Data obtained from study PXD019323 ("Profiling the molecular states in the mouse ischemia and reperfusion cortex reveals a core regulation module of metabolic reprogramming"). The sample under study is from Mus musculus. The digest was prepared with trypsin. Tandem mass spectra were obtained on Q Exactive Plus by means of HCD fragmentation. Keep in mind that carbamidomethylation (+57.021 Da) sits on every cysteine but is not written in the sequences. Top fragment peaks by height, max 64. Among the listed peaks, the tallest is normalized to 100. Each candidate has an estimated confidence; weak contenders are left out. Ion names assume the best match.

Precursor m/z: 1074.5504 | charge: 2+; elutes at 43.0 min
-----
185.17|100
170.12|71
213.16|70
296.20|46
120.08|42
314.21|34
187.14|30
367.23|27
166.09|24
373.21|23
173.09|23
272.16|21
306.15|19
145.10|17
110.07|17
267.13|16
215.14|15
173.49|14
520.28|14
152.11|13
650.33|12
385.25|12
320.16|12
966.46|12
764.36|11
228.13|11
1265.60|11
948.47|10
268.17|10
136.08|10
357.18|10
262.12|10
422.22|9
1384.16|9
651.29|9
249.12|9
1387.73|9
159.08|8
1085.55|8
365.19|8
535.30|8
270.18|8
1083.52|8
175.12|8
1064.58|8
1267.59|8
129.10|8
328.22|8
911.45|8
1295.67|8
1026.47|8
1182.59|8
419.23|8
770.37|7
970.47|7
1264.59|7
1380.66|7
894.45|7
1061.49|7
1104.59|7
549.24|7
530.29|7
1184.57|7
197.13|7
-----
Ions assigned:
mz,ion
166.09,y1
267.13,y2
1387.73,y12
213.16,b2
314.21,b3
385.25,b4
1182.59,b11
1295.67,b12
249.12,y2-H2O
306.15,y3-H2O
520.28,y4-H2O
296.20,b3-H2O
367.23,b4-H2O
185.17,a2
145.10,TA-CO internal
159.08,GT internal
173.09,TA internal
187.14,IT-CO internal
197.13,IT-H2O internal
215.14,IT internal
228.13,LN internal
262.12,FN internal
272.16,K[hydroxyisobutyryl]G internal
320.16,TAF internal
328.22,LK[hydroxyisobutyryl] internal
365.19,LNH internal
373.21,K[hydroxyisobutyryl]GT internal
422.22,GLNH internal
110.07,Imm-H
120.08,Imm-F
Peptide call: VITAFNDGLNHLDSLK[hydroxyisobutyryl]GTF
Match confidence: 40%
Other contenders: anything else (60%)
Precursor neutral mass: 2147.086 Da